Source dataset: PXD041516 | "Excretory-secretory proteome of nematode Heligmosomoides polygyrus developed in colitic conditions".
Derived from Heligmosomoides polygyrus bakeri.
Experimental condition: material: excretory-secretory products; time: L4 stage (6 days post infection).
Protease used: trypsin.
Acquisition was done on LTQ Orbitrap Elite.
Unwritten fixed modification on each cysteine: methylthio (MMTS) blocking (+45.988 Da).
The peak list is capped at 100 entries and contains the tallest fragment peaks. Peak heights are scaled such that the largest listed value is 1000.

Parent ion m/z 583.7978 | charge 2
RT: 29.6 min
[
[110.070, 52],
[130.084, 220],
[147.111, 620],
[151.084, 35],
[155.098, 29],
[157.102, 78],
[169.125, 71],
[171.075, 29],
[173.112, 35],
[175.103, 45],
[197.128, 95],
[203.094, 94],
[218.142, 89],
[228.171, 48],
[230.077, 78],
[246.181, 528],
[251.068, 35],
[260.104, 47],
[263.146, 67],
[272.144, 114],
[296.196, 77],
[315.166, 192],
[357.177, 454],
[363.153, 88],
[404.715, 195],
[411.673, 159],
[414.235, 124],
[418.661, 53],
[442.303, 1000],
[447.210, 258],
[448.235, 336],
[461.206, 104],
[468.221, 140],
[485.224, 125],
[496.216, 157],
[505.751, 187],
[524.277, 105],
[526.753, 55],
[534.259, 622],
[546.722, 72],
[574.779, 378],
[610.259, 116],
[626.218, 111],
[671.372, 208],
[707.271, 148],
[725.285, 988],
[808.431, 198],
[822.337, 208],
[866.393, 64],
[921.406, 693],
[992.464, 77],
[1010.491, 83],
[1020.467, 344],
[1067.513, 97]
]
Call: VGDSHNDPVVK (0.90)
Modified residues: none
Theoretical neutral mass: 1165.5728 Da
Intensity explained: 72%
Cleavages seen: 10 of 10
Taxon: Heligmosomoides polygyrus
Stretches of unproven order: none
Peak labels:
147.111: y1
246.181: y2
442.303: y4
671.372: y6
808.431: y7
404.715: y7 2+
448.235: y8 2+
1010.491: y9
505.751: y9 2+
1067.513: y10
534.259: y10 2+
496.216: b5
610.259: b6
725.285: b7
822.337: b8
411.673: b8 2+
921.406: b9
461.206: b9 2+
1020.467: b10
130.084: y1-NH3
228.171: y2-H2O
707.271: b7-H2O
468.221: a5
197.128: int(PV)
230.077: int(ND)
296.196: int(PVV)
110.070: Imm-H